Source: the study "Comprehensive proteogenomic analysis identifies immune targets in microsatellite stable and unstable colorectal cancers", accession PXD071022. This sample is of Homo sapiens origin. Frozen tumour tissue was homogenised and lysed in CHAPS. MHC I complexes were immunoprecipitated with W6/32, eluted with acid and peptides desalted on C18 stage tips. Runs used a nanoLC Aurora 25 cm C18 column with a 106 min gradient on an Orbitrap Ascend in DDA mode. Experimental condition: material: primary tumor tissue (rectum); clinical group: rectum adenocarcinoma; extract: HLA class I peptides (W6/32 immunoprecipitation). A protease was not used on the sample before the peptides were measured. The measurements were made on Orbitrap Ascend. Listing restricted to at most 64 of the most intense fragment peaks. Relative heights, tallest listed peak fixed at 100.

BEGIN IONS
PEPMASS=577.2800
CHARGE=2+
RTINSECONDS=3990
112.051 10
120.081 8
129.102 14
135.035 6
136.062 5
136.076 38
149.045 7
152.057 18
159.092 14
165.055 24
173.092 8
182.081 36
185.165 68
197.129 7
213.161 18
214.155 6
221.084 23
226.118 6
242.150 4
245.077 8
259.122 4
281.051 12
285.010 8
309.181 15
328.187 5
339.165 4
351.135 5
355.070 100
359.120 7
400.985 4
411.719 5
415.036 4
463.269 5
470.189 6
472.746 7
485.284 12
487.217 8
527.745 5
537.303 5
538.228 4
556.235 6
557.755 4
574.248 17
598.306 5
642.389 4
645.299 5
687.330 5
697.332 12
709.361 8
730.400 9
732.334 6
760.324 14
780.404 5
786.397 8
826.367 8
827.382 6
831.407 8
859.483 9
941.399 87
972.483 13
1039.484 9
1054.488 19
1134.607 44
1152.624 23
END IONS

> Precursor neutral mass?
1152.545 Da [(m/z − 1.00728) × 2].

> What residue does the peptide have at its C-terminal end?
That is tyrosine (Y).

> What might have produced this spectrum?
{"VLDENKSWY": "99%"}

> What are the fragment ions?
- 136.076: imm. Y
- 159.092: imm. W
- 182.081: y1
- 185.165: a2
- 213.161: b2
- 328.187: b3
- 359.120: int DEN
- 487.217: int DENK
- 527.745: y8 2+
- 697.332: y5
- 786.397: b7
- 826.367: y6
- 941.399: y7
- 972.483: b8
- 1054.488: y8